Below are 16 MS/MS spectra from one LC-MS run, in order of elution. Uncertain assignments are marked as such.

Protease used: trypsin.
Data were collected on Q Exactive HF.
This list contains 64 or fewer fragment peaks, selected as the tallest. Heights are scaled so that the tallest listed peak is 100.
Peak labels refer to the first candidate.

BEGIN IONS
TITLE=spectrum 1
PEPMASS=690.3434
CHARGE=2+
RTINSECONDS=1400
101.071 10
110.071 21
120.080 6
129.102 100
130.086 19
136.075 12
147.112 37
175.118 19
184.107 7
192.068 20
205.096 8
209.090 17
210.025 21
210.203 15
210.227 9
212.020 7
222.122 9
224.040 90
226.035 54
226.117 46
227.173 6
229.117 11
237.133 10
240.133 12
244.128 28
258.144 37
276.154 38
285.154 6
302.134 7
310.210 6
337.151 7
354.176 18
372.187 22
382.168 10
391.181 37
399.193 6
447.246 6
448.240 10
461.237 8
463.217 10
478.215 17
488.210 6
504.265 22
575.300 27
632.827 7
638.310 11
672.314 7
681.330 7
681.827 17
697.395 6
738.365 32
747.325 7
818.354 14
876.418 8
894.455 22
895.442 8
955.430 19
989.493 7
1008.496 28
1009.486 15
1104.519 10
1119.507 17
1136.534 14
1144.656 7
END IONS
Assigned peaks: 147.112 [y_1] | 276.154 [y_2] | 391.181 [y_3] | 504.265 [y_4] | 575.300 [y_5] | 738.365 [y_6] | 894.455 [y_8] | 1008.496 [y_9] | 632.827 [y_11^2] | 244.128 [b_2] | 372.187 [b_3] | 876.418 [b_8] | 989.493 [b_9] | 1104.519 [b_10] | 129.102 [y_1-18] | 130.086 [y_1-17] | 258.144 [y_2-18] | 226.117 [b_2-18] | 354.176 [b_3-18] | 681.330 [prec-18^2] | 681.827 [prec-17^2] | 229.117 [internal ID] | 463.217 [internal YAID] | 101.071 [immonium Q] | 136.075 [immonium Y]
Ranked matches:
- DKQNGVYAIDEK - 99%
Error: -0.4 ppm | Backbone bonds with an ion: 10 of 11 | Observed mass: 1378.672 Da | Residues whose order the peaks leave open: G5-V6

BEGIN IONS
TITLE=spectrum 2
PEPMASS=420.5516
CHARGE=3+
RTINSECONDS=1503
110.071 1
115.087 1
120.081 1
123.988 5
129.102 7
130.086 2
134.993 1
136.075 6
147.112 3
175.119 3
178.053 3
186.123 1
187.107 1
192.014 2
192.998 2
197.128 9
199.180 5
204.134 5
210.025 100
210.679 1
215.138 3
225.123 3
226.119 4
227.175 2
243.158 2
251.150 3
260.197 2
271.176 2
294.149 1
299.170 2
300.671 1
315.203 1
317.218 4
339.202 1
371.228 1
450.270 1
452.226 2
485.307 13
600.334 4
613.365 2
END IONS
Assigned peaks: 147.112 [y_1] | 204.134 [y_2] | 317.218 [y_3] | 251.150 [b_2] | 452.226 [b_4] | 129.102 [y_1-18] | 130.086 [y_1-17] | 186.123 [y_2-18] | 187.107 [y_2-17] | 110.071 [immonium H] | 136.075 [immonium Y]
Ranked matches:
- IHNSYDNVLGK - 90%
Error: +1.9 ppm | Backbone bonds with an ion: 5 of 10 | Observed mass: 1258.633 Da | Residues whose order the peaks leave open: I1-H2, N3-S4, Y5-V8

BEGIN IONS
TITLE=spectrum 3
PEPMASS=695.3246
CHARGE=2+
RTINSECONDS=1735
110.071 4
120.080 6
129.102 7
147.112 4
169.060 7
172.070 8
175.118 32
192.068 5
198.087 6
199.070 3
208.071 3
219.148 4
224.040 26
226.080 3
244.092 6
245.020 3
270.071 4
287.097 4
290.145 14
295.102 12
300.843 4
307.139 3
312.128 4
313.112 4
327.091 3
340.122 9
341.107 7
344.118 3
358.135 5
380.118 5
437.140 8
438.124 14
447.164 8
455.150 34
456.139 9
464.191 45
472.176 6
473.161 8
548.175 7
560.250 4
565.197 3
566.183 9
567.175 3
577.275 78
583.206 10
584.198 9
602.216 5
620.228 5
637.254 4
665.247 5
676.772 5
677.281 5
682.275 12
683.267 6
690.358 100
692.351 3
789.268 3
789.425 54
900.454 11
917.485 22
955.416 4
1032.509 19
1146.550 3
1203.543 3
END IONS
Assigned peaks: 175.118 [y_1] | 290.145 [y_2] | 464.191 [y_3] | 577.275 [y_4] | 690.358 [y_5] | 789.425 [y_6] | 917.485 [y_7] | 1032.509 [y_8] | 1146.550 [y_9] | 244.092 [b_3] | 358.135 [b_4] | 473.161 [b_5] | 447.164 [y_3-17] | 560.250 [y_4-17] | 900.454 [y_7-17] | 169.060 [b_2-18] | 226.080 [b_3-18] | 340.122 [b_4-18] | 341.107 [b_4-17] | 455.150 [b_5-18] | 456.139 [b_5-17] | 583.206 [b_6-18] | 584.198 [b_6-17] | 682.275 [b_7-18] | 683.267 [b_7-17] | 172.070 [internal GN] | 287.097 [internal GND] | 344.118 [internal GGND]
Ranked matches:
- EGGNDQVILC[+71.0371]DR - 90%
Observed mass: 1388.635 Da

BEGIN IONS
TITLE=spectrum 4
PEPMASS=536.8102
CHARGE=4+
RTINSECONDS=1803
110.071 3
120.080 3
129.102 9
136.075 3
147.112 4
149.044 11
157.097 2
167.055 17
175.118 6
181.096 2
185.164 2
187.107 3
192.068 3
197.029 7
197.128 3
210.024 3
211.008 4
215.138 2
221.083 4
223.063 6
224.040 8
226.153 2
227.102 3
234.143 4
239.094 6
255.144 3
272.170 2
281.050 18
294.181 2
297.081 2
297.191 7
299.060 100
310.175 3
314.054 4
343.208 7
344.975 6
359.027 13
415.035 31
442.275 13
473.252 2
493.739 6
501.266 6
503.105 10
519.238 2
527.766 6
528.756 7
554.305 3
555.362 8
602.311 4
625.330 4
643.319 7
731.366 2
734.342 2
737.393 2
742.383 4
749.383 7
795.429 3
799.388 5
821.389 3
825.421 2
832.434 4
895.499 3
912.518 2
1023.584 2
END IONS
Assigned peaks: 175.118 [y_1] | 272.170 [y_2] | 343.208 [y_3] | 442.275 [y_4] | 555.362 [y_5] | 895.499 [b_8] | 1023.584 [b_9] | 795.429 [b_15^2] | 255.144 [y_2-17] | 737.393 [b_14-17^2] | 215.138 [a_2]
Ranked matches:
- LETRPANIKPEPGSVLVAPR - 90%
Error: +0.2 ppm | Backbone bonds with an ion: 7 of 19 | Observed mass: 2143.212 Da | Residues whose order the peaks leave open: L1-I8, P10-V15

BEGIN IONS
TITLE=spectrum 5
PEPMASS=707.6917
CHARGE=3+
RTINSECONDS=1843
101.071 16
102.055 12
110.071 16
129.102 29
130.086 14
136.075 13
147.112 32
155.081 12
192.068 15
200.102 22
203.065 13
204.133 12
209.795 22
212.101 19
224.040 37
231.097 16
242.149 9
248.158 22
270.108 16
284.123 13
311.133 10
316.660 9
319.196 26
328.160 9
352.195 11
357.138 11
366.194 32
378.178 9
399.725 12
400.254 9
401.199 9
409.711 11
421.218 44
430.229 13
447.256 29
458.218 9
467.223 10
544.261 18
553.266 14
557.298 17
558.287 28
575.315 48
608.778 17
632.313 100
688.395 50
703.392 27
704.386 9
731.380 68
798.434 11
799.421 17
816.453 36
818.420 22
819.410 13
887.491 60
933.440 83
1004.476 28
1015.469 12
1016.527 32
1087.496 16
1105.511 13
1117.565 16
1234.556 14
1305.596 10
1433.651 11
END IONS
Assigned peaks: 147.112 [y_1] | 248.158 [y_2] | 319.196 [y_3] | 447.256 [y_4] | 575.315 [y_5] | 688.395 [y_6] | 816.453 [y_7] | 887.491 [y_8] | 1016.527 [y_9] | 421.218 [b_3] | 632.313 [b_5] | 316.660 [b_5^2] | 731.380 [b_6] | 366.194 [b_6^2] | 818.420 [b_7] | 409.711 [b_7^2] | 933.440 [b_8] | 467.223 [b_8^2] | 1004.476 [b_9] | 1105.511 [b_10] | 553.266 [b_10^2] | 1234.556 [b_11] | 1305.596 [b_12] | 1433.651 [b_13] | 129.102 [y_1-18] | 130.086 [y_1-17] | 430.229 [y_4-17] | 557.298 [y_5-18] | 558.287 [y_5-17] | 799.421 [y_7-17] | 399.725 [y_7-18^2] | 401.199 [b_7-17^2] | 458.218 [b_8-18^2] | 544.261 [b_10-18^2] | 608.778 [b_11-18^2] | 200.102 [internal AQ] | 203.065 [internal SD] | 212.101 [internal PN] | 231.097 [internal TE] | 242.149 [internal QI] | 328.160 [internal QQA] | 101.071 [immonium Q] | 102.055 [immonium E] | 136.075 [immonium Y]
Ranked matches:
- RYTPNVSDATEAQIQQATK - 99%
Error: +1.6 ppm | Backbone bonds with an ion: 15 of 18 | Observed mass: 2120.053 Da | Residues whose order the peaks leave open: R1-T3, P4-N5

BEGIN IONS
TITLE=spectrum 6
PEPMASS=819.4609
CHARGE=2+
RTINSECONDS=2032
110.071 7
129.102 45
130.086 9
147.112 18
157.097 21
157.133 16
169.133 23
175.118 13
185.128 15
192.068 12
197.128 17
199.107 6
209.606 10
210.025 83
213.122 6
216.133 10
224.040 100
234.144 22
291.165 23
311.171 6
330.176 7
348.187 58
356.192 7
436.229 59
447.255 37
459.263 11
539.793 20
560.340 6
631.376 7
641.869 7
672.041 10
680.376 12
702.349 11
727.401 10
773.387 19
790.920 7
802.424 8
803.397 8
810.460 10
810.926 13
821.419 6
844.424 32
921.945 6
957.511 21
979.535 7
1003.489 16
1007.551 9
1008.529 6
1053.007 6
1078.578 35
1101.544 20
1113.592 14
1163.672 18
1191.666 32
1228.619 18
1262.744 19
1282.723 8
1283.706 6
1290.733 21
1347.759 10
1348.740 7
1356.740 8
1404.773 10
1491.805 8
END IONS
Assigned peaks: 147.112 [y_1] | 234.144 [y_2] | 291.165 [y_3] | 348.187 [y_4] | 447.255 [y_5] | 560.340 [y_6] | 631.376 [y_7] | 1282.723 [y_13] | 641.869 [y_13^2] | 727.401 [y_15^2] | 185.128 [b_2] | 356.192 [b_4] | 680.376 [b_7] | 1007.551 [b_10] | 1078.578 [b_11] | 539.793 [b_11^2] | 1191.666 [b_12] | 1290.733 [b_13] | 1347.759 [b_14] | 1404.773 [b_15] | 1491.805 [b_16] | 129.102 [y_1-18] | 130.086 [y_1-17] | 216.133 [y_2-18] | 330.176 [y_4-18] | 157.133 [a_2] | 1163.672 [a_12] | 1262.744 [a_13] | 810.460 [prec-18^2]
Ranked matches:
- ALGNPARPMVAIVGGSK - 99%
Error: -0.6 ppm | Backbone bonds with an ion: 10 of 16 | Observed mass: 1636.907 Da | Residues whose order the peaks leave open: A1-L2, G3-N4, P5-R7, P8-V10
Likely interfering peptide: GVTPVYFDSHKDGVIAANEAVNR, charge 3, m/z 820.42; its peaks: 157.097 [b_2] | 175.118 [y_1] | 459.263 [y_4] | 702.349 [y_6] | 773.387 [y_7] | 844.424 [y_8] | 957.511 [y_9] | 1113.592 [y_11] | 1228.619 [y_12]

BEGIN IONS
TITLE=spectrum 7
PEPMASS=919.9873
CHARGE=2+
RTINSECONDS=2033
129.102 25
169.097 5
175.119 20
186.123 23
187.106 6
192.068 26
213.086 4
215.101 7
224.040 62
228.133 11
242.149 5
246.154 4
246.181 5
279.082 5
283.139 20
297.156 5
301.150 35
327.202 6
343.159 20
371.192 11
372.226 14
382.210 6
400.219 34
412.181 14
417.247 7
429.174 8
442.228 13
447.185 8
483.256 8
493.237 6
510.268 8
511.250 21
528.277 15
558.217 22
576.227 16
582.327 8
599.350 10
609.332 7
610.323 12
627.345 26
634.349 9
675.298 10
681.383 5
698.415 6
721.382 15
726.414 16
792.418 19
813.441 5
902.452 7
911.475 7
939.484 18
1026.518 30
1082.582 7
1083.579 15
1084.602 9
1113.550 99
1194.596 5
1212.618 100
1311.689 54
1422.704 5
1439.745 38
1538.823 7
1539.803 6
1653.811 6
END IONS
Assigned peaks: 175.119 [y_1] | 246.154 [y_2] | 634.349 [y_6] | 721.382 [y_7] | 792.418 [y_8] | 939.484 [y_9] | 1026.518 [y_10] | 1113.550 [y_11] | 1212.618 [y_12] | 1311.689 [y_13] | 1439.745 [y_14] | 1538.823 [y_15] | 186.123 [b_2] | 301.150 [b_3] | 400.219 [b_4] | 528.277 [b_5] | 627.345 [b_6] | 726.414 [b_7] | 813.441 [b_8] | 169.097 [b_2-17] | 283.139 [b_3-18] | 382.210 [b_4-18] | 510.268 [b_5-18] | 511.250 [b_5-17] | 609.332 [b_6-18] | 610.323 [b_6-17] | 442.228 [b_9-17^2] | 372.226 [a_4] | 599.350 [a_6] | 698.415 [a_7] | 911.475 [prec-17^2] | 187.106 [internal VS] | 215.101 [internal DV] | 228.133 [internal VQ] | 327.202 [internal VQV] | 343.159 [internal DVQ]
Ranked matches:
- GKDVQVVSSFASSSTLAR - 99%
Error: +3.6 ppm | Backbone bonds with an ion: 13 of 17 | Observed mass: 1837.960 Da | Residues whose order the peaks leave open: G1-K2, S13-L16

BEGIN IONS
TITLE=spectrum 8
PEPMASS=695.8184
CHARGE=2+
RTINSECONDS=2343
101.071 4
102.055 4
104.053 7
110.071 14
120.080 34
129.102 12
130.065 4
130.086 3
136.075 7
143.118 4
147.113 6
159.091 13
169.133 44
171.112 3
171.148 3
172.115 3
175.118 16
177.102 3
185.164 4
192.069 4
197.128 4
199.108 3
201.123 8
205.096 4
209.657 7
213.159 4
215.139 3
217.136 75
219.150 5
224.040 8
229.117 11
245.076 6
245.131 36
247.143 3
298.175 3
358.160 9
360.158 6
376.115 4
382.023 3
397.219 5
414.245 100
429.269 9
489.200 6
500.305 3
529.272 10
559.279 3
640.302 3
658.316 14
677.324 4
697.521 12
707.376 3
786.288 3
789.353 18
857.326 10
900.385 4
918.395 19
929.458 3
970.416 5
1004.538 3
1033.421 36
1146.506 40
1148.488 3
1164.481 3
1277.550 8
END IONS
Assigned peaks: 175.118 [y_1] | 414.245 [y_4] | 529.272 [y_5] | 658.316 [y_6] | 789.353 [y_7] | 918.395 [y_8] | 1033.421 [y_9] | 1146.506 [y_10] | 1277.550 [y_11] | 245.131 [b_2] | 397.219 [y_4-17] | 640.302 [y_6-18] | 900.385 [y_8-18] | 217.136 [a_2] | 201.123 [internal LD-28] | 229.117 [internal LD] | 245.076 [internal DE] | 358.160 [internal LDE] | 360.158 [internal MLD] | 376.115 [internal DEM] | 489.200 [internal MLDE] | 102.055 [immonium E] | 104.053 [immonium M]
Ranked matches:
- IMLDEMEDPAAR - 99%
Error: -3.3 ppm | Backbone bonds with an ion: 9 of 11 | Observed mass: 1389.622 Da | Residues whose order the peaks leave open: P9-A11

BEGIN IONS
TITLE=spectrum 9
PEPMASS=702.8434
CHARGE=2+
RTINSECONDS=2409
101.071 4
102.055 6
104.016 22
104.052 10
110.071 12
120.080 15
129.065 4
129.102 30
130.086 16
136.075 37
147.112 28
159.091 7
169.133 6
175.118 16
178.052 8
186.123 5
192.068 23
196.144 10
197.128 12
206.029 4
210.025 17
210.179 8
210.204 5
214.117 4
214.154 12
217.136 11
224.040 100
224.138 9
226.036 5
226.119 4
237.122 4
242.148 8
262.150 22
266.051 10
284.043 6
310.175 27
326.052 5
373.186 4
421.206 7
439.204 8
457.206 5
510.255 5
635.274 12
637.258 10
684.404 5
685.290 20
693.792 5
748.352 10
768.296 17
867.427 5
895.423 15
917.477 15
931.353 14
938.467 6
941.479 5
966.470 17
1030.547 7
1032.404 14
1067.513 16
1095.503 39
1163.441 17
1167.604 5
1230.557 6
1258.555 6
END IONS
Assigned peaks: 147.112 [y_1] | 310.175 [y_2] | 510.255 [y_4] | 635.274 [b_5] | 748.352 [b_6] | 895.423 [b_7] | 966.470 [b_8] | 1095.503 [b_9] | 1258.555 [b_10] | 129.102 [y_1-18] | 130.086 [y_1-17] | 421.206 [y_3-18] | 867.427 [y_7-18] | 439.204 [b_7-18^2] | 938.467 [a_8] | 1067.513 [a_9] | 102.055 [immonium E] | 120.080 [immonium F] | 136.075 [immonium Y]
Ranked matches:
- TFRDDLFAEYK - 99%
Error: +0.1 ppm | Backbone bonds with an ion: 6 of 10 | Observed mass: 1403.672 Da | Residues whose order the peaks leave open: T1-D5
Likely interfering peptide: QLMTYMMEDSR, charge 2, m/z 702.80; its peaks: 175.118 [y_1] | 242.148 [b_2] | 262.150 [y_2] | 373.186 [b_3] | 637.258 [y_5] | 768.296 [y_6] | 931.353 [y_7] | 1032.404 [y_8] | 1163.441 [y_9]

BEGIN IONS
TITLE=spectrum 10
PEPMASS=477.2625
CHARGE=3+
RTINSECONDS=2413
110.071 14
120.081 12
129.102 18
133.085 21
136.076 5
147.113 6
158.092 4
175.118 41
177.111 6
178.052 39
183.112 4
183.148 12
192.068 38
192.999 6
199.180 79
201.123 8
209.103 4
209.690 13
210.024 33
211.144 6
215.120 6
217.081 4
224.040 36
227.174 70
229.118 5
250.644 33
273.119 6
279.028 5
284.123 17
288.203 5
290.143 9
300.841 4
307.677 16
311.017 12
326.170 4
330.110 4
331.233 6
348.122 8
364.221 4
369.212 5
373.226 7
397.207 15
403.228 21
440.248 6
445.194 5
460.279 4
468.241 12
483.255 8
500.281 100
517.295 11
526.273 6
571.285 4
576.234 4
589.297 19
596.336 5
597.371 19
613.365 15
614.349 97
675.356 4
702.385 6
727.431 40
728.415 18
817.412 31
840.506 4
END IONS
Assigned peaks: 175.118 [y_1] | 290.143 [y_2] | 403.228 [y_3] | 500.281 [y_4] | 250.644 [y_4^2] | 613.365 [y_5] | 373.226 [b_3] | 589.297 [b_5] | 702.385 [b_6] | 817.412 [b_7] | 158.092 [y_1-17] | 273.119 [y_2-17] | 483.255 [y_4-17] | 596.336 [y_5-17] | 571.285 [b_5-18] | 326.170 [internal DLP] | 330.110 [internal MSE-18] | 348.122 [internal MSE] | 445.194 [internal SEID]
Ranked matches:
- KIMSEIDLPLDR - 65%
- KIMSEIDIPLDR - 30%
Observed mass: 1428.766 Da

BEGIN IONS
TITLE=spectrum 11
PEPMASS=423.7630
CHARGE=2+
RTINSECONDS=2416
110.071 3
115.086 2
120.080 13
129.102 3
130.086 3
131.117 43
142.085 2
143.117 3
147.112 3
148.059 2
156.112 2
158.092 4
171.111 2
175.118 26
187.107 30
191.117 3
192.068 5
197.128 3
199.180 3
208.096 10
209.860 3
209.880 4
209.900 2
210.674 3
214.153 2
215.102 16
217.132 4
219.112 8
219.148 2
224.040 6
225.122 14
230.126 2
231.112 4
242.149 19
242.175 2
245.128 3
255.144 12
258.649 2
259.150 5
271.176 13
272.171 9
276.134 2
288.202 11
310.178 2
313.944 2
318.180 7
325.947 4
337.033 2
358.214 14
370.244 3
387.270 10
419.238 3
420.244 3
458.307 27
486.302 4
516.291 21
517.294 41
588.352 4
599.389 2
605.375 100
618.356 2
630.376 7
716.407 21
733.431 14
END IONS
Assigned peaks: 175.118 [y_1] | 288.202 [y_2] | 387.270 [y_3] | 458.307 [y_4] | 605.375 [y_5] | 733.431 [y_6] | 242.149 [b_2] | 158.092 [y_1-17] | 271.176 [y_2-17] | 370.244 [y_3-17] | 588.352 [y_5-17] | 716.407 [y_6-17] | 225.122 [b_2-17] | 214.153 [a_2] | 143.117 [internal AV-28] | 171.111 [internal AV] | 191.117 [internal FA-28] | 219.112 [internal FA] | 276.134 [internal QF] | 318.180 [internal FAV] | 120.080 [immonium F]
Ranked matches:
- LQFAVLR - 99%
Error: -1.0 ppm | Backbone bonds with an ion: 6 of 6 | Observed mass: 845.511 Da | Residues whose order the peaks leave open: none

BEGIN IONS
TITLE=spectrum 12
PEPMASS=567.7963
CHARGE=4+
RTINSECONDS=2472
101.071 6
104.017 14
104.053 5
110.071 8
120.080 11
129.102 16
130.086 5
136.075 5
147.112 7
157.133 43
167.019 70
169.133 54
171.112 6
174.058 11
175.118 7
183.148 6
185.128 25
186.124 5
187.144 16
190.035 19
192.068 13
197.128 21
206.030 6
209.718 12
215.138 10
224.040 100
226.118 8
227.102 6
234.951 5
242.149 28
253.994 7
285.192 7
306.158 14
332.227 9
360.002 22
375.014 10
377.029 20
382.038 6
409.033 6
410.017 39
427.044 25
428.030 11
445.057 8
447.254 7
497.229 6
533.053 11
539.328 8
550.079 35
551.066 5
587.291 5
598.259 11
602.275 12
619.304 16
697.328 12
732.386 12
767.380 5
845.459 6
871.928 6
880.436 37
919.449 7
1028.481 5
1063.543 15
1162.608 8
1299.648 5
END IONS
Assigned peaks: 147.112 [y_1] | 332.227 [y_3] | 447.254 [y_4] | 619.304 [y_6] | 732.386 [y_7] | 845.459 [y_8] | 1063.543 [y_10] | 1162.608 [y_11] | 767.380 [y_14^2] | 880.436 [y_16^2] | 587.291 [y_16^3] | 185.128 [b_2] | 242.149 [b_3] | 129.102 [y_1-18] | 130.086 [y_1-17] | 602.275 [y_6-17] | 871.928 [y_16-17^2] | 157.133 [a_2] | 226.118 [internal GAP] | 598.259 [internal PEYAH] | 697.328 [internal PEYAHV] | 104.053 [immonium M] | 110.071 [immonium H] | 136.075 [immonium Y]
Ranked matches:
- ALGAPVPEYAHVSMILGDDGKK - 99%
Error: -2.6 ppm | Backbone bonds with an ion: 12 of 21 | Observed mass: 2267.156 Da | Residues whose order the peaks leave open: A1-L2, A4-V6, P7-E8, Y9-H11, S13-M14, G17-D18, G20-K21

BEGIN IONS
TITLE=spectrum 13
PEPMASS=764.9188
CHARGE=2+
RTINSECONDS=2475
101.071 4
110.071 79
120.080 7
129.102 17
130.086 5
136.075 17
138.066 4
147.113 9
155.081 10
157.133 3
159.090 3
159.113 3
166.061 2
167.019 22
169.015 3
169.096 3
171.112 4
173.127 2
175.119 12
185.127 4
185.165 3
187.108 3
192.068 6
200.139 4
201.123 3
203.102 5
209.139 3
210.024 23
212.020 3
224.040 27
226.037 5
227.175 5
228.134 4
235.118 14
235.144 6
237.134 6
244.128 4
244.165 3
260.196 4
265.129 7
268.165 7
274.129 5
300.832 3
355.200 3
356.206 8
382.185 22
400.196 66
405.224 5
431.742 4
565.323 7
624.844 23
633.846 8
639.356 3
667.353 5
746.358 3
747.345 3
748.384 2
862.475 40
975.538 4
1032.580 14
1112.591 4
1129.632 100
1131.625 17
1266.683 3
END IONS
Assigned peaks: 175.119 [y_1] | 862.475 [y_8] | 431.742 [y_8^2] | 1032.580 [y_10] | 1129.632 [y_11] | 565.323 [y_11^2] | 1266.683 [y_12] | 633.846 [y_12^2] | 400.196 [b_3] | 667.353 [b_6] | 624.844 [y_12-18^2] | 382.185 [b_3-18] | 235.144 [a_2] | 639.356 [a_6] | 155.081 [internal PG] | 159.113 [internal VS-28] | 169.096 [internal VS-18] | 171.112 [internal GL] | 173.127 [internal SL-28] | 187.108 [internal VS] | 201.123 [internal SL] | 209.139 [internal VH-28] | 235.118 [internal HP] | 237.134 [internal VH] | 268.165 [internal PGL] | 405.224 [internal HPGL] | 110.071 [immonium H] | 120.080 [immonium F] | 136.075 [immonium Y]
Ranked matches:
- YVHPGLPGSLVSFR - 90%
Error: +2.1 ppm | Backbone bonds with an ion: 5 of 13 | Observed mass: 1527.823 Da | Residues whose order the peaks leave open: Y1-V2, G5-L6, P7-F13

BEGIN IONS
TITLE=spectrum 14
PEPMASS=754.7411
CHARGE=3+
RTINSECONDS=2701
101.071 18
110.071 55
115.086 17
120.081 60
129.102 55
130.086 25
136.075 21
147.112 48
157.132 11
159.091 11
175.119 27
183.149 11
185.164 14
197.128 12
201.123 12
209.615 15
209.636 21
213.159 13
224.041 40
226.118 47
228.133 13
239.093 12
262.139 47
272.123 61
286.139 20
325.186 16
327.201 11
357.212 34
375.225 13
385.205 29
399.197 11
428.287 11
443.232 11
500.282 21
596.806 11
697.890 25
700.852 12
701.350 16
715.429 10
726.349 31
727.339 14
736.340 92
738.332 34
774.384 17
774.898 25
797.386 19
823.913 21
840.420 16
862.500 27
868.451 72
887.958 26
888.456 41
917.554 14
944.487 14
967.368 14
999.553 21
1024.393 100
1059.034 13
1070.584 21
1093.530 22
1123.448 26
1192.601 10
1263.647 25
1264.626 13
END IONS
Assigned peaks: 147.112 [y_1] | 262.139 [y_2] | 375.225 [y_3] | 715.429 [y_6] | 862.500 [y_7] | 999.553 [y_8] | 500.282 [y_8^2] | 1070.584 [y_9] | 697.890 [y_12^2] | 443.232 [b_4] | 726.349 [b_7] | 797.386 [b_8] | 399.197 [b_8^2] | 1093.530 [b_11] | 1192.601 [b_12] | 596.806 [b_12^2] | 1263.647 [b_13] | 700.852 [b_14^2] | 774.384 [b_15^2] | 823.913 [b_16^2] | 887.958 [b_17^2] | 944.487 [b_18^2] | 129.102 [y_1-18] | 130.086 [y_1-17] | 357.212 [y_3-18] | 325.186 [internal PQV] | 101.071 [immonium Q] | 110.071 [immonium H] | 120.081 [immonium F] | 701.350 [b_14^2 M+1] | 888.456 [b_17^2 M+1]
Ranked matches:
- SAQRPADAAPQVAHFVQLLDK - 99%
Error: +4.3 ppm | Backbone bonds with an ion: 14 of 20 | Observed mass: 2261.201 Da | Residues whose order the peaks leave open: S1-R4, P5-D7, P10-Q11

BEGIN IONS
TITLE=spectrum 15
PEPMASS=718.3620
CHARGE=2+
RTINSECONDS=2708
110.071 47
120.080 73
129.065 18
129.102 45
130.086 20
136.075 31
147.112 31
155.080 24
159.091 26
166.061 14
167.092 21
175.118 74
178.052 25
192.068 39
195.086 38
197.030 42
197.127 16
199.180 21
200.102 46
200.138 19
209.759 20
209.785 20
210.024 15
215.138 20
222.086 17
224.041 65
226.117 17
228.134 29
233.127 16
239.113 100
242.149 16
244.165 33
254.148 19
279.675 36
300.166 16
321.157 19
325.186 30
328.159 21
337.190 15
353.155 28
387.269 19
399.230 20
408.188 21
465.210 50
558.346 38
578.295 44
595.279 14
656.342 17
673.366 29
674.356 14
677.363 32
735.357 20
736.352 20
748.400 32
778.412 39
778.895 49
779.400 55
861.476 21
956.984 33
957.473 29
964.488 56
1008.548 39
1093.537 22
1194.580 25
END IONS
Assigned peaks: 147.112 [y_1] | 321.157 [y_2] | 408.188 [y_3] | 465.210 [y_4] | 578.295 [y_5] | 677.363 [y_6] | 778.412 [y_7] | 964.488 [y_8] | 1093.537 [y_9] | 1194.580 [y_10] | 129.065 [b_2] | 242.149 [b_3] | 129.102 [y_1-18] | 130.086 [y_1-17] | 325.186 [b_4-18] | 159.091 [immonium W]
Ranked matches:
- AGITEWTVLGSC[+71.0371]K - 90%
Observed mass: 1434.709 Da

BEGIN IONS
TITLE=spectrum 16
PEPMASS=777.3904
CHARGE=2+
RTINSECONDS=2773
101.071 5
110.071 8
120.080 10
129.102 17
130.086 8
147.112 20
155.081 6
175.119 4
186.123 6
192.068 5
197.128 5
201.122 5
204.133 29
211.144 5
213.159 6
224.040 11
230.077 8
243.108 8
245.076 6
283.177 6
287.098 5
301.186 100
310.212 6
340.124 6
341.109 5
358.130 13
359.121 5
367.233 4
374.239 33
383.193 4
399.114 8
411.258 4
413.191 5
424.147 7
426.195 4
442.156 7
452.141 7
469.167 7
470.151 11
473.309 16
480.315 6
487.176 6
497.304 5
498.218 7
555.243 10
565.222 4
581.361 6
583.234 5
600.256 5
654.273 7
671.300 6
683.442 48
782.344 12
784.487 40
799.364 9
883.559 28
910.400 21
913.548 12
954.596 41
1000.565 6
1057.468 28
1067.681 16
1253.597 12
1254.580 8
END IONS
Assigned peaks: 147.112 [y_1] | 204.133 [y_2] | 301.186 [y_3] | 497.304 [y_5] | 383.193 [b_4] | 498.218 [b_5] | 782.344 [b_7] | 910.400 [b_8] | 1057.468 [b_9] | 1253.597 [b_11] | 129.102 [y_1-18] | 130.086 [y_1-17] | 186.123 [y_2-18] | 283.177 [y_3-18] | 413.191 [internal FHQ] | 101.071 [immonium Q] | 110.071 [immonium H] | 120.080 [immonium F]
Ranked matches:
- (-17.03)-QSALDFHQFPVPGK - 99%
Error: -0.8 ppm | Backbone bonds with an ion: 8 of 13 | Observed mass: 1552.766 Da | Residues whose order the peaks leave open: Q1-L4, F6-H7, P10-V11
Likely interfering peptide: AGNDELAVTPLVGLGK, charge 2, m/z 777.43; its peaks: 243.108 [b_3] | 374.239 [y_4] | 473.309 [y_5] | 487.176 [b_5] | 600.256 [b_6] | 671.300 [b_7] | 683.442 [y_7] | 784.487 [y_8] | 883.559 [y_9] | 954.596 [y_10] | 1067.681 [y_11]